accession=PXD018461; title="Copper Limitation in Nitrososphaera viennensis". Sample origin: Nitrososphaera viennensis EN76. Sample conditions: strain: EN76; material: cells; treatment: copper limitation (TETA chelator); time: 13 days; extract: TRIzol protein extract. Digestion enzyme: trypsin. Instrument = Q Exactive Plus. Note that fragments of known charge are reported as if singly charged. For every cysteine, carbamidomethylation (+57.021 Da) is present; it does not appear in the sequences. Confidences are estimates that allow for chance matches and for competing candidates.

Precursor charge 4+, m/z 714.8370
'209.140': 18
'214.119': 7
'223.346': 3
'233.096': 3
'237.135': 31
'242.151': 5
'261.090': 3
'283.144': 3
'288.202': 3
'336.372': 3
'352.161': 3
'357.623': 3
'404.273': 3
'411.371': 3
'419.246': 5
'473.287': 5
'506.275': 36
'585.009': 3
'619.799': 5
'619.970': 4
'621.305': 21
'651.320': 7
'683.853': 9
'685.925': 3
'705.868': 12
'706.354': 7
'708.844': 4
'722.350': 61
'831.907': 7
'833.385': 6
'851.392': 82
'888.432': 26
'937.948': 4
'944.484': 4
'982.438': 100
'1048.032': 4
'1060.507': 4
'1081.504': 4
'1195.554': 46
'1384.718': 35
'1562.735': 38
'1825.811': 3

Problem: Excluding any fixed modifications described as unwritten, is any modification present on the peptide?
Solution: Nope.

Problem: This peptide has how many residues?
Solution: Length: 24 residues.

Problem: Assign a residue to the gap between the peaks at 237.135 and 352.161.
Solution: The match is aspartate (D): gap 115.026, residue mass 115.027.

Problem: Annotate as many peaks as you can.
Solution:
  288.202 y2 +LR
  419.246 y3 +M
  506.275 y4 +S
  621.305 y5 +D
  722.350 y6 +T
  851.392 y7 +E
  982.438 y8 +M
  1081.504 y9 +V
  1195.554 y10 +N
  237.135 b2 +HV
  352.161 b3 +D
  651.320 b11++
  1562.735 b13 +NF
  888.432 b15++ +VN
  937.948 b16++ +V
  833.385 y7-H2O
  209.140 a2
  214.119 VN internal
  233.096 ME-CO internal
  261.090 ME internal

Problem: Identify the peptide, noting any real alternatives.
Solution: HVDDKAKEYNTNFVNVMETDSMLR (0.99)

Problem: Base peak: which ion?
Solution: The peak at m/z 982.438 comes from y8, that is, the last 8 residues (METDSMLR), charge 1+.

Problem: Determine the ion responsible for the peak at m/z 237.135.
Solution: m/z 237.135 is labelled b2, which refers to the first 2 residues (HV), charge 1+.

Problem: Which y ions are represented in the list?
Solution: y2, y3, y4, y5, y6, y7, y8, y9 and y10.